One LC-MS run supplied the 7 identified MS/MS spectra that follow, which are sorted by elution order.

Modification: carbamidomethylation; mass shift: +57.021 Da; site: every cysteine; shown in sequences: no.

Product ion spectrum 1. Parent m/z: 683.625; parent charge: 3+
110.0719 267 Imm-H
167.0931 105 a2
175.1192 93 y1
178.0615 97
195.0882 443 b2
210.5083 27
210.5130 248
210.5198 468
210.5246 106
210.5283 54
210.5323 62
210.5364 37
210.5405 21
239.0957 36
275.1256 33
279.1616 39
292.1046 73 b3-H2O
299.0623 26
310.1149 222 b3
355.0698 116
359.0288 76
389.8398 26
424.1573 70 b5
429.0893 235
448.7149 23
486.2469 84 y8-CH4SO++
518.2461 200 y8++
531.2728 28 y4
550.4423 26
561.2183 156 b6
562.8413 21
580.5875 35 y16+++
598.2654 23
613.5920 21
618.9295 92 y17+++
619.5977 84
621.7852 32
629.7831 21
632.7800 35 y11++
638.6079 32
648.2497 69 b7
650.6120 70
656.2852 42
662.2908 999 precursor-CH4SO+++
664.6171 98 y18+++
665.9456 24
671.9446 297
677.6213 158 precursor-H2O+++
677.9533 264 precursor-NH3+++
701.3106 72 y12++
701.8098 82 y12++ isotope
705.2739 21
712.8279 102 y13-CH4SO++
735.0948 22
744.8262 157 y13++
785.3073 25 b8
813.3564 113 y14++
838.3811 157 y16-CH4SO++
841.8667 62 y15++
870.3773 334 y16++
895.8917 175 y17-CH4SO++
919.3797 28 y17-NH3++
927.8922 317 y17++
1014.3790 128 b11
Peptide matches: {"GHDGGHSHGGDM[Oxidation]SNRPVCR": "high"}
Molecular formula: C78H121N33O29S2

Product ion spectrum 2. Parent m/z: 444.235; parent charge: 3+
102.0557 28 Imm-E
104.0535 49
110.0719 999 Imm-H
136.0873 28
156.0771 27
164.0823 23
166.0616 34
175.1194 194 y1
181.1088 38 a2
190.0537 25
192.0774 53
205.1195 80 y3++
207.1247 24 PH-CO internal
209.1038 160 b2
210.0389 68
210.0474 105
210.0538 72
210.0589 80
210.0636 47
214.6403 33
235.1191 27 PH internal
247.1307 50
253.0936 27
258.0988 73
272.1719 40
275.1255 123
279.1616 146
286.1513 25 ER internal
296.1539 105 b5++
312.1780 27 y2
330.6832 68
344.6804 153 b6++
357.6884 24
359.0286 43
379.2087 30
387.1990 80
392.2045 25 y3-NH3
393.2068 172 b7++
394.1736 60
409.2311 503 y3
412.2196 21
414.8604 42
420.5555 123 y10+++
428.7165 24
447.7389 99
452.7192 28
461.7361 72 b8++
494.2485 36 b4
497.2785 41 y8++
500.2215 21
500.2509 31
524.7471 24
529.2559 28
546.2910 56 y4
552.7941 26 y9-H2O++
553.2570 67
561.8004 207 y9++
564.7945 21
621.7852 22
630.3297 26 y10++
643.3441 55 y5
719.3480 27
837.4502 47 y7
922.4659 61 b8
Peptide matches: {"AHERPPPHPHR": "high"}
Molecular formula: C58H87N23O14

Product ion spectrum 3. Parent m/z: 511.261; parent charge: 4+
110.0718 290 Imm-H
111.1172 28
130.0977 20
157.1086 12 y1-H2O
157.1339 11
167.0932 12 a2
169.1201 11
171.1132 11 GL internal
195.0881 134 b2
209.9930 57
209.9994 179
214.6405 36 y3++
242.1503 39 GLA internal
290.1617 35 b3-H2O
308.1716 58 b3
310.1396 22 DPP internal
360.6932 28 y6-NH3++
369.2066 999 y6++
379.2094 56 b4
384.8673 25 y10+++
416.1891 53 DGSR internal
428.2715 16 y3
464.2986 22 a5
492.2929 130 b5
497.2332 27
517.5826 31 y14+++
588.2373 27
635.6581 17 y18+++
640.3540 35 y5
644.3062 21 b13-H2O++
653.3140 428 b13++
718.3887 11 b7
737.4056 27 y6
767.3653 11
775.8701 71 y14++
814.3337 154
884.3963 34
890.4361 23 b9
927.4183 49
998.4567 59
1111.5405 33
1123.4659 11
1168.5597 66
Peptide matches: {"HGLALPEGDGSRDPPDRPR": "high"}
Molecular formula: C85H136N30O29

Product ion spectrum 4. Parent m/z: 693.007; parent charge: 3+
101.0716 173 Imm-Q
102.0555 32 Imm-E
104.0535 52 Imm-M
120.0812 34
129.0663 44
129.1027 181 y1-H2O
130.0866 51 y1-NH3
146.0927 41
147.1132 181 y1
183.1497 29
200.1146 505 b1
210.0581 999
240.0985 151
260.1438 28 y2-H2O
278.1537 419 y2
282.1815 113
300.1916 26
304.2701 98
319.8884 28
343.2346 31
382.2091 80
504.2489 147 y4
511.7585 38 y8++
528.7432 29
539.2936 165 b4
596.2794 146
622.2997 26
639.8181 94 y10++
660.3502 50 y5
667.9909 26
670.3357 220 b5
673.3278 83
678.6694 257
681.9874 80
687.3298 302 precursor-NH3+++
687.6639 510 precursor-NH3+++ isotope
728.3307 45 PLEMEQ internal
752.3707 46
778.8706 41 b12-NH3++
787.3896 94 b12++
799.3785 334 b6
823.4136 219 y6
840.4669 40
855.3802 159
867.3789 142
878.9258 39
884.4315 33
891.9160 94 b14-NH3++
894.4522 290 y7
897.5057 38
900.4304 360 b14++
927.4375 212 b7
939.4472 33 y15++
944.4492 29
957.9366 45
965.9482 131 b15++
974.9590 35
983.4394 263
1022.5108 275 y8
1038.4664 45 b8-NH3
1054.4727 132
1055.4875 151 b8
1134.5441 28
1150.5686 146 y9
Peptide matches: {"[Carbamyl]-RPLEMEQQQAYRPEMK": "high"}
Molecular formula: C87H141N27O28S2

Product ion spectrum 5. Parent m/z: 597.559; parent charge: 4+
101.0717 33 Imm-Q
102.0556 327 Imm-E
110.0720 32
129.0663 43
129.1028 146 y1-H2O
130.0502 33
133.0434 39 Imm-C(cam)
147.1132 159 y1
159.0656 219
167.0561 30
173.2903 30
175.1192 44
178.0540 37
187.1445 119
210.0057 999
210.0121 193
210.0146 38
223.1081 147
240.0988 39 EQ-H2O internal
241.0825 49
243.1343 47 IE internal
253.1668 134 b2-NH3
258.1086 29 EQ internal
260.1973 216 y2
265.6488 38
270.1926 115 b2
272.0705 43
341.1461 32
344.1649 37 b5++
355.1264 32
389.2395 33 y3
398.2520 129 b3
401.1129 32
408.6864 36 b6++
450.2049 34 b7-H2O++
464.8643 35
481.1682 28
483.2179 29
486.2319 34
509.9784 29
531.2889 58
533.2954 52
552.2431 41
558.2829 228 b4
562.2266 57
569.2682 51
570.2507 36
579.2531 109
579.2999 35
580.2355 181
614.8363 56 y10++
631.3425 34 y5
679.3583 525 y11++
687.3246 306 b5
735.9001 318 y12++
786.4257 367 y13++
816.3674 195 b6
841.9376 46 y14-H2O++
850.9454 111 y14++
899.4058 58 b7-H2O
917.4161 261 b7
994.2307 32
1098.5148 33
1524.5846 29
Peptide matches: {"LRQCEETIEQLRAENQELK": "high"}
Molecular formula: C98H167N31O36S

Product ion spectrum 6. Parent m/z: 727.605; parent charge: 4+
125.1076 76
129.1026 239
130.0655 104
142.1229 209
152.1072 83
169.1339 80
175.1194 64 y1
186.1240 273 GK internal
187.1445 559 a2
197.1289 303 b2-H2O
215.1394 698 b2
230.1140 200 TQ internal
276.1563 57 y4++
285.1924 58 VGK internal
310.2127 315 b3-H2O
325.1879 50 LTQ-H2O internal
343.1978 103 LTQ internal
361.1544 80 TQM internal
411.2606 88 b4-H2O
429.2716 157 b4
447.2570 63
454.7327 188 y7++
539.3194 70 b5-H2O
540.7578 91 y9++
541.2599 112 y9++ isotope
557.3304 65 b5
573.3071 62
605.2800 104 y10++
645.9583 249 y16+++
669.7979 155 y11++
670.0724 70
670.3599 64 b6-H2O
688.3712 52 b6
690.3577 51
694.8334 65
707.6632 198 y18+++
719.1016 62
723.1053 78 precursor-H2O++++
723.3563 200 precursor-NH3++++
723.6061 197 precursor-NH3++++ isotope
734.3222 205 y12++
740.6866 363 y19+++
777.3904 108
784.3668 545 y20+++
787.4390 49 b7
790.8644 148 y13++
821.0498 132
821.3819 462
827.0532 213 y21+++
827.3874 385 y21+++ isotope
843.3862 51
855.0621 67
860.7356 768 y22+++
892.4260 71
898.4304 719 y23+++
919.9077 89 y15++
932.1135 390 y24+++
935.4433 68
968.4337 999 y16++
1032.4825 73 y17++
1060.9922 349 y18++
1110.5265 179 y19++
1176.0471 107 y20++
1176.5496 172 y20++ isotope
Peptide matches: {"LTLTQMVGKPEELEEEGDVEEGYRR": "high"}
Molecular formula: C123H199N33O46S

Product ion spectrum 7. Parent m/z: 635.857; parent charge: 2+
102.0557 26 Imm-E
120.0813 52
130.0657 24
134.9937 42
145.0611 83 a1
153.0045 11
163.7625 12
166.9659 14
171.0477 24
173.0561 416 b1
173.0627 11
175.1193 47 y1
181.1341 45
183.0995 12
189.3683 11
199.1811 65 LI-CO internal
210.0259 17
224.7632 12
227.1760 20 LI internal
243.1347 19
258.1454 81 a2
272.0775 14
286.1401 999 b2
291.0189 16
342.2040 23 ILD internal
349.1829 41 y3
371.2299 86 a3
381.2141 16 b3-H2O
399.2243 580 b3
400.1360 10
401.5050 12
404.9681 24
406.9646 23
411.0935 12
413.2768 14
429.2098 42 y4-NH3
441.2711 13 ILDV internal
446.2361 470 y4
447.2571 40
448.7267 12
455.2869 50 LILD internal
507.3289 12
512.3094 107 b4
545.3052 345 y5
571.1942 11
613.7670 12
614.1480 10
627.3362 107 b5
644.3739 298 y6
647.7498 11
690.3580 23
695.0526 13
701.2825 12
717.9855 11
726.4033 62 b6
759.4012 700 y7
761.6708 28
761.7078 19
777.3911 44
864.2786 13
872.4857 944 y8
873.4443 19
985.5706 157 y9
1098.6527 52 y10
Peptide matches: {"[Carbamyl]-ELILDVVPSSR": "high"}
Molecular formula: C55H95N15O19

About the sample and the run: The sample under study is from Homo sapiens. Protease for the digest: trypsin. The data were collected using HCD fragmentation.